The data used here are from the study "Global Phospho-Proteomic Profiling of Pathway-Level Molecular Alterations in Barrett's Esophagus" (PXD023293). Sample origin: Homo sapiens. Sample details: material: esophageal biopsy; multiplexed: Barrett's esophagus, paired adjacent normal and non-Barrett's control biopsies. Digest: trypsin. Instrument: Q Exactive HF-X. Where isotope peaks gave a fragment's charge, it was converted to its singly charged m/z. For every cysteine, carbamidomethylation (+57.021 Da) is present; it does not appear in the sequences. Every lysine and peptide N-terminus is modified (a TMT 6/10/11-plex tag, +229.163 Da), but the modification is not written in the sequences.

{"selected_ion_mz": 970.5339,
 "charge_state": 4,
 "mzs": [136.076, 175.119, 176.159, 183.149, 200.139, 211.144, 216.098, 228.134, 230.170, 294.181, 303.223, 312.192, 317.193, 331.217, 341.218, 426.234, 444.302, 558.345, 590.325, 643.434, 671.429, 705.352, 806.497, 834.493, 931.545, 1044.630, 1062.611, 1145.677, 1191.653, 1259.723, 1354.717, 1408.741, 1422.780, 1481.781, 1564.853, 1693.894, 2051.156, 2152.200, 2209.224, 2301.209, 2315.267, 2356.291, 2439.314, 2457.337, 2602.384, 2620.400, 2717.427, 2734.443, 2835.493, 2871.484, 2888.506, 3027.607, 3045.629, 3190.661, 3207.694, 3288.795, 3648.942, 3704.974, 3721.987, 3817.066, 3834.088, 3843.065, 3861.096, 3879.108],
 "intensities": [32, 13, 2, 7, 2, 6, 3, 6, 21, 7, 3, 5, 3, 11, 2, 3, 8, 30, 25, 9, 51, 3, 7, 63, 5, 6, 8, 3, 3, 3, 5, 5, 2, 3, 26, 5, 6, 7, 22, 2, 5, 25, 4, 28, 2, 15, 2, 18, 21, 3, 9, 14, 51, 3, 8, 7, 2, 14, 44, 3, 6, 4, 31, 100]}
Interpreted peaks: {"175.119": "y1", "317.193": "y3", "590.325": "y6", "705.352": "y7", "1062.611": "y8", "1191.653": "y9", "1354.717": "y10", "1564.853": "y12", "1693.894": "y13", "2051.156": "y14", "2152.200": "y15", "2209.224": "y16", "2356.291": "y17", "2457.337": "y18", "2620.400": "y19", "2734.443": "y20", "2835.493": "y21", "3045.629": "y23", "331.217": "b1", "444.302": "b2", "558.345": "b3", "671.429": "b4", "834.493": "b5", "931.545": "b6", "1044.630": "b7", "1145.677": "b8", "1259.723": "b9", "1422.780": "b10", "2315.267": "b16", "3704.974": "b27", "2439.314": "y18-H2O", "2602.384": "y19-H2O", "2717.427": "y20-NH3", "3027.607": "y23-H2O", "3190.661": "y24-H2O", "303.223": "a1", "643.434": "a4", "806.497": "a5", "3879.108": "precursor", "183.149": "int. PL-CO", "200.139": "int. IN-CO", "211.144": "int. PL", "216.098": "int. TN", "228.134": "int. IN", "294.181": "int. PLT-H2O", "312.192": "int. PLT", "341.218": "int. INL", "426.234": "int. PLTN", "136.076": "Imm-Y", "230.170": "intact tag"}
Likeliest peptide: TINLYPLTNYTFGTKEPLYEKDSSVAAR
Chance of being right: 0.99
Other possibilities: none close
Error: -0.2 ppm | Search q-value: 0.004 | Taxon: Homo sapiens